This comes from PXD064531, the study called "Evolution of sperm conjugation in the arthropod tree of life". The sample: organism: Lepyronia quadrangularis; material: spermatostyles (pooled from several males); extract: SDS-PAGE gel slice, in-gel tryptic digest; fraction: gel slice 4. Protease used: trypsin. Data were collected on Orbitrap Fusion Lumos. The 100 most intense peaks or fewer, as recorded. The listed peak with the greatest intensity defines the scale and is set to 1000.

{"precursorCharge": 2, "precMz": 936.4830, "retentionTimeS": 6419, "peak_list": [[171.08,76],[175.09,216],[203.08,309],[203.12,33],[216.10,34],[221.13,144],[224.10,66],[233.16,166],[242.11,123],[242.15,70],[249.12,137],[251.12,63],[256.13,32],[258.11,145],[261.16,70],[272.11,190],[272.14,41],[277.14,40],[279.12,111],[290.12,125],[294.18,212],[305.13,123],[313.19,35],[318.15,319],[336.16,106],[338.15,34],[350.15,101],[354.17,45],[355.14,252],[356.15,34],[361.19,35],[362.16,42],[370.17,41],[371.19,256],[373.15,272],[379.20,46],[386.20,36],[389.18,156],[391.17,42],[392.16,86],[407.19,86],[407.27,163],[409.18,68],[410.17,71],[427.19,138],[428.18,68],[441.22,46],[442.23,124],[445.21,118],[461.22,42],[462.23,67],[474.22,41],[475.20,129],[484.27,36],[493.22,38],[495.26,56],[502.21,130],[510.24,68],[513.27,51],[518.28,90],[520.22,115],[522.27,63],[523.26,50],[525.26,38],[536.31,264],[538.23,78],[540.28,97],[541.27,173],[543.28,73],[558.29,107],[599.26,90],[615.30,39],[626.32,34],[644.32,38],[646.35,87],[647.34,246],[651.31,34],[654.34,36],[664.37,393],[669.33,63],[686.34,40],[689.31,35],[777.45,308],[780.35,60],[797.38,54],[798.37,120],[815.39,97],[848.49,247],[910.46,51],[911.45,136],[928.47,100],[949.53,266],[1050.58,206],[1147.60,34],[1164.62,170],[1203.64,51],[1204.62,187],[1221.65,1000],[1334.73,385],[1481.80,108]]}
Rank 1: MASTFIGNTTAIQELFK [very high, 98%]
PTMs: none
Calculated monoisotopic mass: 1870.9499 Da
Explained intensity: 63%
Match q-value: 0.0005
Protein match: Tubulin beta chain (g.28965, A0A1B6FQ04)
Marked peaks: 175.09 is a2; 203.08 is b2; 216.10 is NT internal; 221.13 is TF-CO internal; 233.16 is FI-CO internal; 242.15 is IQ internal; 249.12 is TF internal; 258.11 is QE internal; 261.16 is FI internal; 272.11 is b3-H2O; 290.12 is b3; 294.18 is y2; 313.19 is AIQ internal; 318.15 is STF-H2O internal; 336.16 is STF internal; 371.19 is IQE internal; 373.15 is b4-H2O; 386.20 is IGNT internal; 391.17 is b4; 407.19 is ASTF internal; 407.27 is y3; 442.23 is AIQE internal; 510.24 is a5; 520.22 is b5-H2O; 536.31 is y4; 538.23 is b5; 646.35 is y5-H2O; 647.34 is y5-NH3; 664.37 is y5; 777.45 is y6; 848.49 is y7; 949.53 is y8; 1050.58 is y9; 1147.60 is y10-NH3; 1164.62 is y10; 1203.64 is y11-H2O; 1204.62 is y11-NH3; 1221.65 is y11; 1334.73 is y12; 1481.80 is y13